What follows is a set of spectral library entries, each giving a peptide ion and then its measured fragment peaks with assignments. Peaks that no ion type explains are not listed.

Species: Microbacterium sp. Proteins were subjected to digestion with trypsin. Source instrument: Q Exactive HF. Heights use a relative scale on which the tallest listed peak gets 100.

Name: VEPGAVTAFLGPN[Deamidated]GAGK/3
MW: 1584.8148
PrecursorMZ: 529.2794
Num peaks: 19
120.081 100 imm F
127.087 6 int. PG-CO
129.102 29 y1-H2O+
130.086 4 y1-NH3+
147.113 5 y1+
155.082 9 int. PG
201.123 34 a2+
204.134 4 y2+
226.117 23 int. PGA
229.119 13 b2+
275.173 4 y3+
325.185 7 int. PGAV
332.193 14 y4+
447.219 14 y5+
497.272 4 int. PGAVTA
544.270 14 y6+
553.295 4 b6+
601.292 25 y7+
714.383 5 y8+
Assignment confidence: 0.98